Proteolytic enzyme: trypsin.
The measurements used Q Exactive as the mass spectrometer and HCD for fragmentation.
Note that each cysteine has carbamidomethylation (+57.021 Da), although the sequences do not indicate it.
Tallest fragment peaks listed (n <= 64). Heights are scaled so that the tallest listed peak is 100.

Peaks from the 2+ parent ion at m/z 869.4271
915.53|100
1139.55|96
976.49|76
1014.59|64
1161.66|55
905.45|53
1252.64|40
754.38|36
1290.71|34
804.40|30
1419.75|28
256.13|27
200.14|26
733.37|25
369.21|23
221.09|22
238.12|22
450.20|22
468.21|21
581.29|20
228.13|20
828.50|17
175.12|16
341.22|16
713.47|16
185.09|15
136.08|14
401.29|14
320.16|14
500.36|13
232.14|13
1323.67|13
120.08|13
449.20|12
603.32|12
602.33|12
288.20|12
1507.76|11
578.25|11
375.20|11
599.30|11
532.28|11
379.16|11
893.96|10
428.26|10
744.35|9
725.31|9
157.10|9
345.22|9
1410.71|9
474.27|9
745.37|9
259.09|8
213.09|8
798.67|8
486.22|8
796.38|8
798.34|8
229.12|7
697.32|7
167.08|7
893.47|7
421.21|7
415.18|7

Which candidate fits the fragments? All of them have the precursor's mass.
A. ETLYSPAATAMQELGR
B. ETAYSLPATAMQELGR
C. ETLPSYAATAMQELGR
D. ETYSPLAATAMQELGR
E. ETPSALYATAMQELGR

Candidate E. How many b and y ions does each candidate match? 11 for A, 11 for B, 11 for C, 12 for D and 18 for E.

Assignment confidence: high
Identified fragments:
1139.55 y10
976.49 y9
905.45 y8
1252.64 y11
754.38 y14++
804.40 y7
256.13 internal PSA
733.37 y6
369.21 internal PSAL
238.12 internal PSA-H2O
468.21 b5-H2O
581.29 b6-H2O
175.12 y1
185.09 internal PS
136.08 imm(Y)
232.14 y2
1323.67 y12
603.32 internal PSALYA
602.33 y5
1507.76 y14
599.30 b6
532.28 internal PSALY
744.35 b7-H2O
157.10 internal PS-CO
345.22 y3
1410.71 y13
474.27 y4
745.37 y14-H2O++
213.09 b2-H2O
486.22 b5
167.08 internal PS-H2O
415.18 b4
Apparently also in the isolation window: YGVEEFVSDNVVILR (2+), giving b2 221.09, y2 288.20, b3 320.16, y3 401.29, b4 449.20, y4 500.36, b5 578.25, y6 713.47, b6 725.31, y7 828.50, y8 915.53, y9 1014.59, y10 1161.66, y11 1290.71, y12 1419.75